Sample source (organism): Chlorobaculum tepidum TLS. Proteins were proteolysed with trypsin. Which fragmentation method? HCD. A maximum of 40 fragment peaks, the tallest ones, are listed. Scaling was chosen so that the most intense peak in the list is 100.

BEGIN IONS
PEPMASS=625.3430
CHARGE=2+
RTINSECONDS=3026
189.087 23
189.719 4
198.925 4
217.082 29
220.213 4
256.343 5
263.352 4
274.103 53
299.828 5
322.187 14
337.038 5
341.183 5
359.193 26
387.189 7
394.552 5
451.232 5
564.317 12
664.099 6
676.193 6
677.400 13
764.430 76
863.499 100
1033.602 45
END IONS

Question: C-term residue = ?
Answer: Residue: arginine (R).

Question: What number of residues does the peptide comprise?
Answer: It contains 11 residues.

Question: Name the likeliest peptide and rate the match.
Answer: SEGIVSLLEFR 99%

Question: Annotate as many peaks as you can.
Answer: 189.087 -> a2; 217.082 -> b2; 274.103 -> b3; 322.187 -> y2; 359.193 -> a4; 387.189 -> b4; 451.232 -> y3; 564.317 -> y4; 677.400 -> y5; 764.430 -> y6; 863.499 -> y7; 1033.602 -> y9